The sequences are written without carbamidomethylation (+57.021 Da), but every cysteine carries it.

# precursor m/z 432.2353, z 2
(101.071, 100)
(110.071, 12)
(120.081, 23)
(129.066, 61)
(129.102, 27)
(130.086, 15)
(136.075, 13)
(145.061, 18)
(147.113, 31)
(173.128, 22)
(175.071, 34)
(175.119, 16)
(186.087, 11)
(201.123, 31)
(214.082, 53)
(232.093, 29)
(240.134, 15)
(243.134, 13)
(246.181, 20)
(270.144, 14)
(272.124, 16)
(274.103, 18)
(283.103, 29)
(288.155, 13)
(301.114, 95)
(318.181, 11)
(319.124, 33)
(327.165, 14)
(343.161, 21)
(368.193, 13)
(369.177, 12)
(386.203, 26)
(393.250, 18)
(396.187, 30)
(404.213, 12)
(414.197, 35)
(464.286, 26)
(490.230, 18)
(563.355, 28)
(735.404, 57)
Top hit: GAGDVAFVK (almost certain, 99%)
PTMs: none
Molecular formula: C39H62N10O12
Calculated mass: 862.4549 Da
Mass error: +1.4 ppm
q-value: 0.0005
Order taken from the database: G1-A2
Labelled peaks: a2 at 101.071; b4 at 301.114; b2 at 129.066; y7 at 735.404; y1 at 147.113; b4-H2O at 283.103; y5 at 563.355; y1-H2O at 129.102; y4 at 464.286; imm. F at 120.081; internal-AGDV at 343.161; y2 at 246.181; y3 at 393.250; internal-GDV at 272.124; y1-NH3 at 130.086; b3 at 186.087; internal-VAF at 318.181

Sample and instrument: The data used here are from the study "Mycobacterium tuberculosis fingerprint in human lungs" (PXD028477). The study's record names Homo sapiens and Mycobacterium tuberculosis H37Rv. Protein cleavage by trypsin. The experiment used Q Exactive HF-X as its mass spectrometer.